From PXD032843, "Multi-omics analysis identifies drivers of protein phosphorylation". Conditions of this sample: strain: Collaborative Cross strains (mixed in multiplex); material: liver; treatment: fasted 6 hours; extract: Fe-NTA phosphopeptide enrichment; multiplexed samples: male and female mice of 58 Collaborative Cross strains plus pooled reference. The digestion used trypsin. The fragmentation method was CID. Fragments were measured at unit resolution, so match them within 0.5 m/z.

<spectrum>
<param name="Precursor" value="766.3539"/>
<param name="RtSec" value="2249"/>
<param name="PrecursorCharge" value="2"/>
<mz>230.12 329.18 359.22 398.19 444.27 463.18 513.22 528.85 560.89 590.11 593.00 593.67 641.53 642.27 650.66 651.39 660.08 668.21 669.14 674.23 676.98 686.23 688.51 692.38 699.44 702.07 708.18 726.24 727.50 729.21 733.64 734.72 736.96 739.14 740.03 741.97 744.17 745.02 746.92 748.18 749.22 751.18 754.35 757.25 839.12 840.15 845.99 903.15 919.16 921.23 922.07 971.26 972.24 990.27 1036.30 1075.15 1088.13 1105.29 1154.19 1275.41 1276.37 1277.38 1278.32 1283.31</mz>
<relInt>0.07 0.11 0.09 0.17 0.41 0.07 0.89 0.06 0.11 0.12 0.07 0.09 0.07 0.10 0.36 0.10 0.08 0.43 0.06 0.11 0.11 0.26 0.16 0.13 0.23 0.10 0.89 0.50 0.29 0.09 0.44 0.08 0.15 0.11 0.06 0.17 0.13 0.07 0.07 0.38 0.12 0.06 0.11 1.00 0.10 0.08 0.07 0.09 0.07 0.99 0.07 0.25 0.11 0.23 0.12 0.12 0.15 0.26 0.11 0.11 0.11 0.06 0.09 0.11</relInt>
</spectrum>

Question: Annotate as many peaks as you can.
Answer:
| m/z | ion |
|---|---|
| 359.22 | y3 |
| 590.11 | y6 |
| 676.98 | y7 |
| 921.23 | y9 |
| 1088.13 | y10 |
| 329.18 | b1 |
| 444.27 | b2 |
| 708.18 | b4 |
| 660.08 | y7-NH3 |
| 990.27 | y10-H3PO4 |
| 1105.29 | y11-H3PO4 |
| 513.22 | b3-H3PO4 |
| 922.07 | y9 13C |

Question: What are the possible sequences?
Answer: (tmt)-VDS(ph)PFSSGSPSR (confidence 0.98)

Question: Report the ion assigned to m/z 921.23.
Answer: At m/z 921.23: y9, corresponding to the last 9 residues (PFSSGSPSR), charge 1+.